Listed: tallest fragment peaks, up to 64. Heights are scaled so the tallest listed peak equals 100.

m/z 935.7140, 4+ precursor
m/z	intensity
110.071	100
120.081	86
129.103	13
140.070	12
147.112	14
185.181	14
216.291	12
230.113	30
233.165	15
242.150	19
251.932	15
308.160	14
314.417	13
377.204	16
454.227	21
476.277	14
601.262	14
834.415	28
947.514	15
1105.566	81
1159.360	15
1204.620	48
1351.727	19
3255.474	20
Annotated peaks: [(110.071, "imm. H"), (120.081, "imm. F"), (129.103, "y_1-H2O"), (147.112, "y_1"), (230.113, "b_2"), (242.150, "int(IQ)"), (377.204, "y_3"), (454.227, "b_4-NH3"), (476.277, "y_4"), (601.262, "b_5-NH3"), (834.415, "y_7"), (947.514, "y_8"), (1105.566, "y_10"), (1204.620, "y_11"), (1351.727, "y_12")]
Hits:
  QTIQM(ox)FIDGAFDELHLVYNHFVSAITQEVTEK: 0.90
Modifications: oxidation on M5; Intensity explained: 80%; Cleavages seen: 9 of 31; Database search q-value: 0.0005; From protein: ATP synthase gamma chain (atpG, P37810); Location: 155-186; Taxon: Bacillus subtilis; Neutral mass: 3738.827 Da

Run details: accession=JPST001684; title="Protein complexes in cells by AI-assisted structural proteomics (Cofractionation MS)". Taxon: Bacillus subtilis subsp. subtilis str. 168. The study maps protein–protein interactions in Bacillus subtilis by combining in-cell crosslinking MS, co-fractionation MS and AlphaFold-Multimer structure prediction. In this co-fractionation dataset, lysates of cells crosslinked in vivo with DSSO and of untreated cells (three replicates each) were separated by size exclusion chromatography and fractions analysed by label-free LC-MS/MS to compare co-elution profiles. Proteins were cut into peptides with trypsin. The experiment used Q Exactive as its mass spectrometer.